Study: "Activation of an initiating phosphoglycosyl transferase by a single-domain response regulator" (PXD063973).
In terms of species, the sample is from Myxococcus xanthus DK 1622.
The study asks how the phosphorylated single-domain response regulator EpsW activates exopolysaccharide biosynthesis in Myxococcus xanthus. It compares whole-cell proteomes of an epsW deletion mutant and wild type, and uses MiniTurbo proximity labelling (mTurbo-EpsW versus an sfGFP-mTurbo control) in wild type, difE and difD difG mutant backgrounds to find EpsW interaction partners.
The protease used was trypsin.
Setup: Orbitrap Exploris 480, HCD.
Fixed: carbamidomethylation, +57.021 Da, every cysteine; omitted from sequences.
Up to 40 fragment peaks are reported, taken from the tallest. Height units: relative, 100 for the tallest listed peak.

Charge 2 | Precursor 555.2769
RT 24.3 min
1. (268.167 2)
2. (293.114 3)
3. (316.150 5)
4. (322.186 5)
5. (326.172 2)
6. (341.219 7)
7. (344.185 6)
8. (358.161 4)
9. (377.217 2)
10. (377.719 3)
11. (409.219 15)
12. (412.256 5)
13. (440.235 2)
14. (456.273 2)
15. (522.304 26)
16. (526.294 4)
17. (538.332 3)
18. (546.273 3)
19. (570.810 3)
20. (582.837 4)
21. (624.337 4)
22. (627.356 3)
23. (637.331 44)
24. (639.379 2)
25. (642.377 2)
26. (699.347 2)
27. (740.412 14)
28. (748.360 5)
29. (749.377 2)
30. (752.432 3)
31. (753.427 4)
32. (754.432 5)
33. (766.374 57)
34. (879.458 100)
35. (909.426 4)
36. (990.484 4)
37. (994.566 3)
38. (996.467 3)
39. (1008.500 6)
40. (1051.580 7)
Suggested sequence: TELEDLSFR
Confidence in the match: near certain
Other candidates: -
Molecular formula: C48H76N12O18
Error: -0.7 ppm
Intensity explained: 75%
Backbone bonds with an ion: 7 of 8
Neutral mass: 1108.539 Da
Stretches of unproven order: F8-R9
Interpreted peaks: internal DLS at 316.150; y2 at 322.186; b3-H2O at 326.172; b3 at 344.185; internal LED at 358.161; y3 at 409.219; y7^2 at 440.235; y4 at 522.304; parent-H2O^2 at 546.273; y5 at 637.331; y6-H2O at 748.360; y6 at 766.374; y7 at 879.458; y8-H2O at 990.484; y8 at 1008.500
Apparently also in the isolation window: SVSDILGLEKPDAPPK (3+, m/z 555.97): y3 at 341.219; y4 at 412.256; y6 at 624.337; y7 at 752.432; y10 at 1051.580